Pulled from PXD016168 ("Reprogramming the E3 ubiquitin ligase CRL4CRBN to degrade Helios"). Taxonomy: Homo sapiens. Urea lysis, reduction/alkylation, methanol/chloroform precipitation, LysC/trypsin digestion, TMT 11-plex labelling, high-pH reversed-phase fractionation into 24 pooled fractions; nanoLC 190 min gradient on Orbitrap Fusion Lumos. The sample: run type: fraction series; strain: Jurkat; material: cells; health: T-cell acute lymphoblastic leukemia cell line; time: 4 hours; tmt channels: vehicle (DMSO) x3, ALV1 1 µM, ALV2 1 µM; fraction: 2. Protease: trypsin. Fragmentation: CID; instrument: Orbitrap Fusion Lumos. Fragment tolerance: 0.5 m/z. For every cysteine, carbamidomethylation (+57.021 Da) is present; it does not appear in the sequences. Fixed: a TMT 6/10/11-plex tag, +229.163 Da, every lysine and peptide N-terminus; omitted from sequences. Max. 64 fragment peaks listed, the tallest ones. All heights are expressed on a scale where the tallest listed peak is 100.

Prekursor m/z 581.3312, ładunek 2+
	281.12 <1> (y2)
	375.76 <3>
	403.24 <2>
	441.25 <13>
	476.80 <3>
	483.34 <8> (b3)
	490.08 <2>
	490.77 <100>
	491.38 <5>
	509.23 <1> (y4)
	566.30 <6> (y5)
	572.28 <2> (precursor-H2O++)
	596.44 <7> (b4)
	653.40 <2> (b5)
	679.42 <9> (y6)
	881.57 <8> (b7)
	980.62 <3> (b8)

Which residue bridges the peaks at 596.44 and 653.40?
The residue mass of glycine (G) is 57.02, which matches the gap of 56.96.

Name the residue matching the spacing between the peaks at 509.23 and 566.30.
Between the peaks lies a gap of 57.07, matching glycine (G), for which the residue mass is 57.02.

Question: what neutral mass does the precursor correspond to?
It comes to 1160.648 Da, via (m/z − 1.00728) × 2.

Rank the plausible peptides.
#1 GPVLGPMVY	0.99

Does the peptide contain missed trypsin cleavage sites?
Zero.

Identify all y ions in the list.
y2, y4, y5 and y6.

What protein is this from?
Ribonuclease H2 subunit A (RNASEH2A, O75792), residues 39 to 47.